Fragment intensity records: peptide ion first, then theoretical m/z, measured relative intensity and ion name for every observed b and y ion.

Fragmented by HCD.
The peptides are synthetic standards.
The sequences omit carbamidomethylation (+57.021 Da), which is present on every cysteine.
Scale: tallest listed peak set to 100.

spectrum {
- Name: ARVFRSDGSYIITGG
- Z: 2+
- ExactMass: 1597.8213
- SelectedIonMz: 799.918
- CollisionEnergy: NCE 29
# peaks
234.108 ... 29 <y3+>
416.725 ... 100 <b7++>
570.283 ... 29 <b10++>
626.825 ... 86 <b11++>
683.367 ... 71 <b12++>
733.891 ... 43 <b13++>
762.402 ... 29 <b14++>
832.442 ... 43 <b7+>
}

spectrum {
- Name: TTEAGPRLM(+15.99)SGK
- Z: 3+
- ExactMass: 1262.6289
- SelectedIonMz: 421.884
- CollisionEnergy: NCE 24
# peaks
147.113 ... 2 <y1+>
203.103 ... 14 <b2+>
204.134 ... 1 <y2+>
291.166 ... 2 <y3+>
402.723 ... 3 <y7++>
431.234 ... 13 <y8++>
466.753 ... 34 <y9++>
531.274 ... 100 <y10++>
581.798 ... 44 <y11++>
}

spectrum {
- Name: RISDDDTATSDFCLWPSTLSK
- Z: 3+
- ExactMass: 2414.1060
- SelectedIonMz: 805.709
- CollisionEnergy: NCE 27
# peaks
147.113 ... 2 <y1+>
234.145 ... 7 <y2+>
316.684 ... 2 <y6++>
347.229 ... 6 <y3+>
402.180 ... 1 <b7++>
409.724 ... 3 <y7++>
448.277 ... 2 <y4+>
488.223 ... 9 <b9++>
535.309 ... 5 <y5+>
546.281 ... 3 <y9++>
587.278 ... 2 <b5+>
589.252 ... 7 <b11++>
619.816 ... 2 <y10++>
632.361 ... 100 <y6+>
662.786 ... 6 <b12++>
702.305 ... 6 <b6+>
742.802 ... 7 <b13++>
799.344 ... 4 <b14++>
803.353 ... 12 <b7+>
818.441 ... 51 <y7+>
874.390 ... 28 <b8+>
892.383 ... 9 <b15++>
931.525 ... 19 <y8+>
975.438 ... 12 <b9+>
1062.470 ... 5 <b10+>
1091.555 ... 19 <y9+>
1177.497 ... 25 <b11+>
1238.624 ... 6 <y10+>
1324.565 ... 8 <b12+>
1353.651 ... 3 <y11+>
1484.596 ... 2 <b13+>
1597.680 ... 9 <b14+>
}

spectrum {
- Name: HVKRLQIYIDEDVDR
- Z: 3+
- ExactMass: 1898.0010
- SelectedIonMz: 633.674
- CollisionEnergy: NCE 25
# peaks
175.119 ... 10 <y1+>
237.135 ... 18 <b2+>
381.740 ... 6 <b6++>
389.214 ... 12 <y3+>
438.282 ... 11 <b7++>
504.241 ... 3 <y4+>
519.814 ... 20 <b8++>
576.356 ... 15 <b9++>
633.284 ... 46 <y5+>
633.870 ... 100 <b10++>
698.391 ... 3 <b11++>
748.311 ... 12 <y6+>
755.904 ... 13 <b12++>
762.473 ... 1 <b6+>
767.897 ... 2 <y12++>
805.438 ... 2 <b13++>
831.944 ... 45 <y13++>
861.395 ... 8 <y7+>
862.952 ... 9 <b14++>
875.557 ... 2 <b7+>
881.478 ... 21 <y14++>
1024.458 ... 5 <y8+>
1137.542 ... 2 <y9+>
}

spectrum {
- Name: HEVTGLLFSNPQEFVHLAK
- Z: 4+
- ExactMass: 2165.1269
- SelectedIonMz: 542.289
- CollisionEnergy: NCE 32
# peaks
147.113 ... 8 <y1+>
218.150 ... 11 <y2+>
267.109 ... 16 <b2+>
319.169 ... 1 <b6++>
331.234 ... 9 <y3+>
356.866 ... 4 <y9+++>
366.177 ... 9 <b3+>
375.711 ... 3 <b7++>
467.225 ... 3 <b4+>
468.293 ... 16 <y4+>
472.914 ... 1 <y12+++>
486.269 ... 3 <y8++>
524.246 ... 53 <b5+>
534.795 ... 97 <y9++>
567.361 ... 7 <y5+>
591.817 ... 13 <y10++>
635.333 ... 12 <y11++>
637.330 ... 100 <b6+>
708.867 ... 19 <y12++>
714.430 ... 13 <y6+>
750.414 ... 39 <b7+>
765.409 ... 4 <y13++>
843.472 ... 17 <y7+>
897.483 ... 2 <b8+>
971.531 ... 7 <y8+>
1068.584 ... 28 <y9+>
1182.627 ... 2 <y10+>
1269.659 ... 2 <y11+>
}

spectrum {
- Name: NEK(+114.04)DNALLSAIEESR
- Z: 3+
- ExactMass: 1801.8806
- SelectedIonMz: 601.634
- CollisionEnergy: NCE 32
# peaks
175.119 ... 9 <y1+>
244.093 ... 7 <b2+>
262.151 ... 14 <y2+>
317.164 ... 7 <y5++>
391.194 ... 13 <y3+>
393.672 ... 3 <b6++>
486.231 ... 3 <b3+>
520.236 ... 40 <y4+>
633.320 ... 49 <y5+>
704.357 ... 34 <y6+>
786.338 ... 29 <b6+>
791.389 ... 100 <y7+>
899.422 ... 24 <b7+>
904.473 ... 46 <y8+>
1017.557 ... 5 <y9+>
}

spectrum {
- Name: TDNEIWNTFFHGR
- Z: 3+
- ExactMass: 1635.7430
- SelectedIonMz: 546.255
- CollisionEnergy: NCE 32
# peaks
175.119 ... 17 <y1+>
185.103 ... 7 <y3++>
217.082 ... 77 <b2+>
232.140 ... 47 <y2+>
258.638 ... 10 <y4++>
331.125 ... 22 <b3+>
332.172 ... 9 <y5++>
369.199 ... 62 <y3+>
382.696 ... 13 <y6++>
439.717 ... 18 <y7++>
460.167 ... 36 <b4+>
516.268 ... 100 <y4+>
532.757 ... 58 <y8++>
573.251 ... 7 <b5+>
589.299 ... 30 <y9++>
653.820 ... 9 <y10++>
663.336 ... 71 <y5+>
703.312 ... 3 <b11++>
710.841 ... 11 <y11++>
759.331 ... 4 <b6+>
764.384 ... 70 <y6+>
768.355 ... 5 <y12++>
878.427 ... 92 <y7+>
1064.506 ... 69 <y8+>
1177.590 ... 10 <y9+>
}

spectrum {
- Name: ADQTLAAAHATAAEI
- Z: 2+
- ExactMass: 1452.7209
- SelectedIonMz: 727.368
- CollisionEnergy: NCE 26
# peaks
132.102 ... 20 <y1+>
187.071 ... 12 <b2+>
261.145 ... 35 <y2+>
315.130 ... 36 <b3+>
332.182 ... 22 <y3+>
403.219 ... 10 <y4+>
416.178 ... 45 <b4+>
475.738 ... 1 <b10++>
504.266 ... 7 <y5+>
526.262 ... 17 <b11++>
529.262 ... 39 <b5+>
561.781 ... 31 <b12++>
575.304 ... 5 <y6+>
597.299 ... 31 <b13++>
600.299 ... 20 <b6+>
634.336 ... 6 <y13++>
661.820 ... 28 <b14++>
671.336 ... 11 <b7+>
712.362 ... 14 <y7+>
742.373 ... 7 <b8+>
783.400 ... 25 <y8+>
854.437 ... 39 <y9+>
879.432 ... 16 <b9+>
925.474 ... 100 <y10+>
950.469 ... 17 <b10+>
1038.558 ... 35 <y11+>
1051.517 ... 42 <b11+>
1122.554 ... 51 <b12+>
1139.605 ... 28 <y12+>
1193.591 ... 85 <b13+>
1322.634 ... 31 <b14+>
}

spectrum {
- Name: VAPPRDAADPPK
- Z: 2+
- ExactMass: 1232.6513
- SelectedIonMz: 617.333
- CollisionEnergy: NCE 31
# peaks
147.113 ... 3 <y1+>
171.113 ... 2 <b2+>
244.166 ... 13 <y2+>
341.218 ... 100 <y3+>
495.754 ... 1 <b10++>
532.280 ... 12 <y10++>
567.799 ... 2 <y11++>
636.346 ... 2 <b6+>
778.421 ... 1 <b8+>
893.448 ... 96 <b9+>
966.500 ... 1 <y9+>
990.500 ... 3 <b10+>
1063.553 ... 3 <y10+>
}

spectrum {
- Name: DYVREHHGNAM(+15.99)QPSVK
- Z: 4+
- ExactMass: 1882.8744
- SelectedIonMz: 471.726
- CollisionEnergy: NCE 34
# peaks
147.113 ... 20 <y1+>
215.637 ... 15 <y4++>
246.181 ... 12 <y2+>
279.098 ... 3 <b2+>
333.213 ... 16 <y3+>
353.184 ... 2 <y6++>
370.169 ... 8 <b9+++>
393.848 ... 6 <b10+++>
400.688 ... 2 <b6++>
430.266 ... 66 <y4+>
442.860 ... 3 <b11+++>
469.217 ... 7 <b7++>
497.728 ... 7 <b8++>
534.267 ... 2 <b4+>
535.935 ... 2 <y14+++>
554.750 ... 69 <b9++>
558.325 ... 4 <y5+>
590.268 ... 100 <b10++>
663.310 ... 5 <b5+>
663.786 ... 23 <b11++>
727.815 ... 3 <b12++>
800.369 ... 11 <b6+>
937.427 ... 2 <b7+>
}

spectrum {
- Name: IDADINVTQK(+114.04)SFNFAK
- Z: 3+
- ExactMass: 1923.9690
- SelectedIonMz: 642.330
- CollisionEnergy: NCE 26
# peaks
147.113 ... 7 <y1+>
183.113 ... 9 <y3++>
218.150 ... 9 <y2+>
229.118 ... 60 <b2+>
300.155 ... 8 <b3+>
365.218 ... 7 <y3+>
415.182 ... 19 <b4+>
478.253 ... 5 <y7++>
479.261 ... 9 <y4+>
528.266 ... 4 <b5+>
542.283 ... 6 <y8++>
592.807 ... 17 <y9++>
626.330 ... 10 <y5+>
699.362 ... 28 <y11++>
713.362 ... 31 <y6+>
741.378 ... 6 <b7+>
755.904 ... 22 <y12++>
813.418 ... 24 <y13++>
848.936 ... 89 <y14++>
906.450 ... 100 <y15++>
955.500 ... 21 <y7+>
1083.558 ... 14 <y8+>
1184.606 ... 42 <y9+>
1283.674 ... 8 <y10+>
1397.717 ... 7 <y11+>
}